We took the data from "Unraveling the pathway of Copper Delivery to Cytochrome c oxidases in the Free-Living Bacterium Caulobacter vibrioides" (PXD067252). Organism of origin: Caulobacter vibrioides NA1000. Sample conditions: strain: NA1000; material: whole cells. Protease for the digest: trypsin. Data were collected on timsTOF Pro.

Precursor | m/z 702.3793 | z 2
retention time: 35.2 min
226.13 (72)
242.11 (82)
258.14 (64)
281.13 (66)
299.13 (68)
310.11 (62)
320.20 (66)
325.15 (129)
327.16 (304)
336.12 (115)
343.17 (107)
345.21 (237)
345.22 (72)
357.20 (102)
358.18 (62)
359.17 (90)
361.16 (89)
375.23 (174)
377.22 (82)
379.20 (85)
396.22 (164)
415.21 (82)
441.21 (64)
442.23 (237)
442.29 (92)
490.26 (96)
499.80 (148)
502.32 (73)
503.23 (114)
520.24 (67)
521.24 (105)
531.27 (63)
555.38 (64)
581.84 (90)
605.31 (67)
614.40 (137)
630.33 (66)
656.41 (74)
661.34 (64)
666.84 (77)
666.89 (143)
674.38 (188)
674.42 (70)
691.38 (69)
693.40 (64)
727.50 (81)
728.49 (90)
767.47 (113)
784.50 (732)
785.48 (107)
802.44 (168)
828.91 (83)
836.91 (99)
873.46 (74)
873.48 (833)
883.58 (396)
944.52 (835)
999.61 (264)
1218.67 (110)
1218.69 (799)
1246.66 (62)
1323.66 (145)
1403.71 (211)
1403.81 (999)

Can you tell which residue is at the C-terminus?
R, that is, arginine.

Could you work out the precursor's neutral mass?
From (m/z − 1.00728) × 2 we get 1402.744 Da.

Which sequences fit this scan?
ASTTVAAQALDSIR
Confidence: almost certain

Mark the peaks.
944.52 → y9
873.48 → y8
442.23 → b5-H2O
674.38 → y6
375.23 → y3
802.44 → y7
343.17 → b4-H2O
490.26 → y4
361.16 → b4
531.27 → b6
Probably mixed in: ALGYDVGLLRPTK, 2+, precursor 701.91. Ions: y3 345.21, b5 520.24, y5 614.40, y7 784.50, y8 883.58, y11 1218.69